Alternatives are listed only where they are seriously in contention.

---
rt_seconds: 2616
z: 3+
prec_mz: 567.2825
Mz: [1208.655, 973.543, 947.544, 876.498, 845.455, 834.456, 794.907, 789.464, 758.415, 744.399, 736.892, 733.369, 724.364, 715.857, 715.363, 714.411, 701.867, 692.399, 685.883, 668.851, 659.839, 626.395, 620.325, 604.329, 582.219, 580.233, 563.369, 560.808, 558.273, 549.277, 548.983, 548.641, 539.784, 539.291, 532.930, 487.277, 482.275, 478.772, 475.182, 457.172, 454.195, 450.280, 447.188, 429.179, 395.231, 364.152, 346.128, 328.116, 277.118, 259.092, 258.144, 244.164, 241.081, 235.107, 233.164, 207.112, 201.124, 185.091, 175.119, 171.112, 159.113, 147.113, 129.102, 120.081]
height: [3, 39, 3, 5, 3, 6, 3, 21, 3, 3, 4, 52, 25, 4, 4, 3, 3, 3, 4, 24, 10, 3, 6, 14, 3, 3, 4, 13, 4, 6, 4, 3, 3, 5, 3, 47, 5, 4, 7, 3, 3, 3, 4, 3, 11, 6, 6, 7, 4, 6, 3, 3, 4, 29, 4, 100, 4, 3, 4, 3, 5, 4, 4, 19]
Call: SFEESFPSPELFRK (firm)
PTMs: none | Molecular formula: C79H114N18O24 | Mass error: +0.2 ppm | Share of listed intensity explained: 76% | Bonds covered: 11 of 13 | Measured neutral mass: 1698.826 Da | Order taken from the database: S1-F2, F12-R13
Fragment assignments: 147.113 y1; 450.280 y3; 563.369 y4; 692.399 y5; 789.464 y6; 395.231 y6++; 876.498 y7; 973.543 y8; 487.277 y8++; 560.808 y9++; 604.329 y10++; 668.851 y11++; 733.369 y12++; 235.107 b2; 364.152 b3; 580.233 b5; 129.102 y1-H2O; 478.772 y8-NH3++; 659.839 y11-H2O++; 724.364 y12-H2O++; 475.182 b4-H2O; 207.112 a2; 185.091 internal PS; 241.081 internal EE-H2O; 259.092 internal EE; 277.118 internal FE; 120.081 Imm-F

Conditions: Sample conditions: run type: standard. The peptide ions were fragmented by HCD. Material: synthetic peptides.